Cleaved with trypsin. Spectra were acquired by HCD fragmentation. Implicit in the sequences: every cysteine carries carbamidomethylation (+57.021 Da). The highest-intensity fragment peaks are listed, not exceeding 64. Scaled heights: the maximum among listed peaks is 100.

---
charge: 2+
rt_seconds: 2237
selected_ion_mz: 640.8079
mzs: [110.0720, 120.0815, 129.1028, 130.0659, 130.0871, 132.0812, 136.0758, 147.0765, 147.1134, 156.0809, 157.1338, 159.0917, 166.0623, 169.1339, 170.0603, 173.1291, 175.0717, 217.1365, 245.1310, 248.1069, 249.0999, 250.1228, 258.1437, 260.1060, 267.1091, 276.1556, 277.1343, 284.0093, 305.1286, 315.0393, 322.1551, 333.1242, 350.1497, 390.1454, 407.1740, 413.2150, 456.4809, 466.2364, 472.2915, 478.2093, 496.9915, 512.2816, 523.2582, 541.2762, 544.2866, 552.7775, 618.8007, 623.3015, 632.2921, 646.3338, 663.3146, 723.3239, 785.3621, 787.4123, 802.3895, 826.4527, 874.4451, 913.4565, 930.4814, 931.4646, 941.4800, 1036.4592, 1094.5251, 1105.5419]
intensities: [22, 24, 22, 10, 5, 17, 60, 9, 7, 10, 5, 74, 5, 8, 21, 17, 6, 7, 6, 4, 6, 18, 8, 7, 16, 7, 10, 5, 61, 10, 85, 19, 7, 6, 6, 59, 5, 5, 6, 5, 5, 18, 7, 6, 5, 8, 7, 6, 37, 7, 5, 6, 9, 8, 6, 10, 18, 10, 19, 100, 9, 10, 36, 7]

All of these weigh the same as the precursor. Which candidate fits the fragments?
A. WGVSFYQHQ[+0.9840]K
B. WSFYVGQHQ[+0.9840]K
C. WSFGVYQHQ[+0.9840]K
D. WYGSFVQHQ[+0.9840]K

The answer is WYGSFVQHQ[+0.9840]K, option D.

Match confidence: 0.99
Matched peaks:
110.0720 imm. H
120.0815 imm. F
129.1028 y1-H2O
130.0871 y1-NH3
136.0758 imm. Y
147.1134 y1
159.0917 imm. W
258.1437 y2-H2O
267.1091 HQ[+0.9840] internal
276.1556 y2
322.1551 a2
350.1497 b2
407.1740 b3
413.2150 y3
466.2364 y8^2
541.2762 y4
632.2921 precursor-NH3^2
787.4123 y6
874.4451 y7
913.4565 y8-H2O
931.4646 y8
1094.5251 y9